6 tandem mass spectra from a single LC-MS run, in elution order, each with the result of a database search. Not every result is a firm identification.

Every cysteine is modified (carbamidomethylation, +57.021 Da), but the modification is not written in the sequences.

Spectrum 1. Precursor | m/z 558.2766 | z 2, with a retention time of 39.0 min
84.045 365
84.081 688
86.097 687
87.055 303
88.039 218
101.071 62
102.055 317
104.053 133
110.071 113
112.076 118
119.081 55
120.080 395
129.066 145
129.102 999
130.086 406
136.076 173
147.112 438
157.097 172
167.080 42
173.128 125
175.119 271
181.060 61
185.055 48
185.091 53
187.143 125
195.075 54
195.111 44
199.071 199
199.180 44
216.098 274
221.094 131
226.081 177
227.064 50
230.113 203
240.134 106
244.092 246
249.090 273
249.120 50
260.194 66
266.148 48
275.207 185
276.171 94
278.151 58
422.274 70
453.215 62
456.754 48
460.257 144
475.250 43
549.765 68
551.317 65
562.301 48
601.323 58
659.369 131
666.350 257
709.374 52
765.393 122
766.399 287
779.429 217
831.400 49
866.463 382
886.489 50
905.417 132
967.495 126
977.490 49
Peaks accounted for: 84.045 [E-H2O immonium]; 84.081 [K-NH3 immonium]; 86.097 [L/I immonium]; 88.039 [D immonium]; 102.055 [E immonium]; 104.053 [M immonium]; 120.080 [F immonium]; 129.102 [y1-H2O]; 130.086 [y1-NH3]; 147.112 [y1]; 185.091 [b2-CH4SO]; 221.094 [a2]; 249.090 [b2]; 275.207 [y2]; 422.274 [y3]; 475.250 [y8-H2O^2]; 551.317 [y4]; 666.350 [y5]; 779.429 [y6]; 866.463 [y7]; 967.495 [y8]
Peptide: M(ox)TSLDEFKK selected as M+1, probability 99%
Intensity explained: 57%
Cleavages seen: 8 of 8
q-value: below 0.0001
Protein match: Methenyltetrahydrofolate synthase domain-containing protein (MEDL_30568, A0A8S3SCC6)

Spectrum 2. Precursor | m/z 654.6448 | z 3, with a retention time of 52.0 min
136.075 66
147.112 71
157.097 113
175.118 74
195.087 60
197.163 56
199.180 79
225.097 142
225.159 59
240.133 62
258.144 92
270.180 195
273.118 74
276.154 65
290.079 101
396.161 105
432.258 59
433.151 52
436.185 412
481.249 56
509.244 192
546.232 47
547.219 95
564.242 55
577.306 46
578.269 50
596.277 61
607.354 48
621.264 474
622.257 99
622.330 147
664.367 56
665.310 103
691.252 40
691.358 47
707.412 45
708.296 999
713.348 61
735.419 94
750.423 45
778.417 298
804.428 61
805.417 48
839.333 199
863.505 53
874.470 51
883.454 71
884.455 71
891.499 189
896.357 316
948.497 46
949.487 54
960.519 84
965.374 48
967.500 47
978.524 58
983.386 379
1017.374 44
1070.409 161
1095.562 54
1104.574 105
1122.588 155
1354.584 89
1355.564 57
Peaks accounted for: 147.112 [y1]; 157.097 [b2]; 195.087 [int(HG)]; 225.097 [int(SH)]; 258.144 [y2-H2O]; 270.180 [b3]; 273.118 [int(SGQ)]; 276.154 [y2]; 290.079 [int(CE)]; 396.161 [int(SHGN)]; 433.151 [int(SGQC)]; 436.185 [y3]; 546.232 [y4-H2O]; 547.219 [y4-NH3]; 564.242 [y4]; 607.354 [b6]; 621.264 [y5]; 708.296 [y6]; 750.423 [a8]; 778.417 [b8]; 839.333 [y7]; 863.505 [a9]; 874.470 [b9-NH3]; 891.499 [b9]; 896.357 [y8]; 960.519 [b10-H2O]; 965.374 [y9-H2O]; 978.524 [b10]; 983.386 [y9]; 1070.409 [y10]; 1104.574 [b12-H2O]; 1122.588 [b12]
Peptide: GVLISHGNLSSGMSGQCEK selected as M+1, probability 99%
Intensity explained: 71%
Cleavages seen: 14 of 18
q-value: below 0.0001
Protein match: long-chain-fatty-acid--CoA ligase (MEDL_7214, A0A8S3Q9C2)

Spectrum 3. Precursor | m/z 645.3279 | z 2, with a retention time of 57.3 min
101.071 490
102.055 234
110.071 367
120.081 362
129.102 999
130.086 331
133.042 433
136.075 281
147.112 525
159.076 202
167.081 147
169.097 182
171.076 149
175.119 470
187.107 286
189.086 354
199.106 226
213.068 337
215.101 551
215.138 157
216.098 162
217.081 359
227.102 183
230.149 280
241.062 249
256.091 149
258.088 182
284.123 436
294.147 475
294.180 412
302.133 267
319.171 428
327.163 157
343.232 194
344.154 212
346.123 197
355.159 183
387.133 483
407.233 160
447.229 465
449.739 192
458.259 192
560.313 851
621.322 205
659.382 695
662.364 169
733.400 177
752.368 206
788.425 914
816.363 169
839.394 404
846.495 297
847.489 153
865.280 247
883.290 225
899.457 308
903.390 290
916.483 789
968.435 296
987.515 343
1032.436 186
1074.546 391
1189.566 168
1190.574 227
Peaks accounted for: 101.071 [Q immonium]; 102.055 [E immonium]; 175.119 [y1]; 187.107 [a2]; 215.101 [b2]; 284.123 [b3-H2O]; 302.133 [b3]; 319.171 [y3]; 355.159 [b4-H2O]; 447.229 [y4]; 449.739 [y8-H2O^2]; 560.313 [y5]; 659.382 [y6]; 788.425 [y7]; 899.457 [y8-NH3]; 916.483 [y8]; 987.515 [y9]; 1074.546 [y10]; 1189.566 [y11]; 1190.574 [y11+i]
Peptide: VDSAQEVLQGSR selected as M+1, probability 99%
Intensity explained: 42%
Cleavages seen: 10 of 11
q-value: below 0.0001
Protein match: Uncharacterized protein (MEDL_21192, A0A8S3RFE0)

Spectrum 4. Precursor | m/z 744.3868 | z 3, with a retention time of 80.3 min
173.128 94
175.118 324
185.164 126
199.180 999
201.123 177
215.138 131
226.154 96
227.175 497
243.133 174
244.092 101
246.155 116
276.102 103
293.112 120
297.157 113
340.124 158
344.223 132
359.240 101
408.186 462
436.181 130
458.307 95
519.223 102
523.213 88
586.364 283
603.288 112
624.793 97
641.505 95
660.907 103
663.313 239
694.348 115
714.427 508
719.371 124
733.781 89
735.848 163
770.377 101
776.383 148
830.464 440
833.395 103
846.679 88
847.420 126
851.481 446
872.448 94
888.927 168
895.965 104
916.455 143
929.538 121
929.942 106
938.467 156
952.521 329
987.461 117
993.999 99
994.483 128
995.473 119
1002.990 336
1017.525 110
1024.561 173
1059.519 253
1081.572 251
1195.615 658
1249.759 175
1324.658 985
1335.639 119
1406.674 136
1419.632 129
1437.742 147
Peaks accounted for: 175.118 [y1]; 199.180 [a2]; 215.138 [int(LE-CO)]; 227.175 [b2]; 243.133 [int(LE)]; 244.092 [int(EN)]; 246.155 [y2]; 340.124 [int(N(-nh3)GAN)]; 359.240 [y3]; 458.307 [y4]; 586.364 [y5]; 714.427 [y6]; 719.371 [y12^2]; 776.383 [y13^2]; 851.481 [y7]; 888.927 [y16^2]; 929.942 [y17-NH3^2]; 938.467 [y17^2]; 952.521 [y8]; 994.483 [y18-NH3^2]; 1002.990 [y18^2]; 1059.519 [y19^2]; 1081.572 [y9]; 1195.615 [y10]; 1324.658 [y11]; 1437.742 [y12]
Peptide: ILEVN(-nh3)GANIENETHQQVIAR, probability 55%; or ILEVNGAN(-nh3)IENETHQQVIAR, probability 15%
These differ only in where the modification sits.

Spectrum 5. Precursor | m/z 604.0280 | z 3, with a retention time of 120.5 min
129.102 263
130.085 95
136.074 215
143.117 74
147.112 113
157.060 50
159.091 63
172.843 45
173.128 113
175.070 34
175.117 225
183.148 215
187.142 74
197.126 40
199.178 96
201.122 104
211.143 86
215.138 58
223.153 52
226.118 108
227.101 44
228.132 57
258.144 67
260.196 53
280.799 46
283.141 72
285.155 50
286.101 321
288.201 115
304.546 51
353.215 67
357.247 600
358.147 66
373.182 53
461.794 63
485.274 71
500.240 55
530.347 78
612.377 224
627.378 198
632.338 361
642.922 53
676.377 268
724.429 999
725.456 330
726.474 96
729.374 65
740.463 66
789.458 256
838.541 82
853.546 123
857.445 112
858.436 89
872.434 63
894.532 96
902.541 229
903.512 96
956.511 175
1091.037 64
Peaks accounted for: 129.102 [y1-H2O]; 130.085 [y1-NH3]; 147.112 [y1]; 260.196 [y2]; 285.155 [int(LNG)]; 353.215 [b4-NH3]; 357.247 [y3]; 373.182 [int(FPQ)]; 485.274 [b5]; 627.378 [y6]; 632.338 [b6]; 740.463 [y7]; 853.546 [y8]; 857.445 [b8]; 956.511 [b9]
Peptide: AGLKDFPQVLLNGVPLK selected as M+1, probability 99%
Intensity explained: 30%
Cleavages seen: 9 of 16
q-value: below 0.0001
Protein match: HUGT (MEDL_42538, A0A8S3T7P7)

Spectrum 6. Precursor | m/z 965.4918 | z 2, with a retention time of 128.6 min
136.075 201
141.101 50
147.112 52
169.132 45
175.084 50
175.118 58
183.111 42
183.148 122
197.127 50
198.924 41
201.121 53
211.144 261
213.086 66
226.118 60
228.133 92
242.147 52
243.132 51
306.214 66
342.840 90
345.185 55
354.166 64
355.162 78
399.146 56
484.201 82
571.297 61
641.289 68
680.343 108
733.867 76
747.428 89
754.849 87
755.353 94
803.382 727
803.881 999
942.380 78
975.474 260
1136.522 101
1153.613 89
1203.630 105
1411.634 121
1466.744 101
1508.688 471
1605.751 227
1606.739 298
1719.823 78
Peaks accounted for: 175.118 [y1]; 183.148 [a2]; 211.144 [b2]; 226.118 [int(PGA)]; 306.214 [b3-H2O]; 754.849 [y13^2]; 755.353 [y13^2+i]; 803.382 [y14^2]; 803.881 [y14^2+i]; 1136.522 [y9]; 1411.634 [y12]; 1508.688 [y13]; 1605.751 [y14]
Peptide: LPLPPGAFSTLWESEER selected as M+1, probability 90%
Intensity explained: 56%
Cleavages seen: 6 of 16
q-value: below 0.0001
Protein match: Acyl-CoA synthetase short-chain family member 3, mitochondrial (MEDL_46943, A0A8S3TLE0)

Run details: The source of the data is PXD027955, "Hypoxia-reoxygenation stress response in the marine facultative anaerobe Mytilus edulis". Derived from Mytilus edulis. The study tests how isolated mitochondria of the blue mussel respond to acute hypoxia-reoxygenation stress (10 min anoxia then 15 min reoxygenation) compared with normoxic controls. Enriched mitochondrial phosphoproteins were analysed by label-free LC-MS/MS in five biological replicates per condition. Experimental condition: material: digestive gland mitochondria; extract: phosphoprotein enrichment; treatment: normoxic control. The protein sample was treated with trypsin for digestion. These spectra were measured on Q Exactive.